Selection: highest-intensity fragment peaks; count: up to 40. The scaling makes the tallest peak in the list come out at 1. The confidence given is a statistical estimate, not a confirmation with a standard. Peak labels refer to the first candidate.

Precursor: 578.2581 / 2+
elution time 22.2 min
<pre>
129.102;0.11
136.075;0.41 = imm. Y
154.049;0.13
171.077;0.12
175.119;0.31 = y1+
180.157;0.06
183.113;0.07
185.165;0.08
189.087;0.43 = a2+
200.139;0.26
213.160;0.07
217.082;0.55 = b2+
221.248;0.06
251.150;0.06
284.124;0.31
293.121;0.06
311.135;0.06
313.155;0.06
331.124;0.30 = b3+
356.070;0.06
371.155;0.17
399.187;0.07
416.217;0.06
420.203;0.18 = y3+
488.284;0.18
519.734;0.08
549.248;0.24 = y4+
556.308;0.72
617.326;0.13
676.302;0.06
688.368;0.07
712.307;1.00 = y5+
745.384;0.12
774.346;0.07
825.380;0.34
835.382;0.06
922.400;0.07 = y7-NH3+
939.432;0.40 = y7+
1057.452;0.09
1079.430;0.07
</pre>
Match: SENIYENMR
Conf.: confident, 99%
Lower-ranked matches: nothing close
Monoisotopic mass: 1154.5026 Da | Error: -0.8 ppm | Share of listed intensity explained: 50% | Backbone bonds with an ion: 6 of 8 | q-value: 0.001

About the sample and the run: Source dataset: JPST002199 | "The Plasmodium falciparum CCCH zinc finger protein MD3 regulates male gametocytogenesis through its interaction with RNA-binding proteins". The sample: organism: Plasmodium falciparum. Peptides were generated by digestion with trypsin. MS2 fragmentation method: HCD.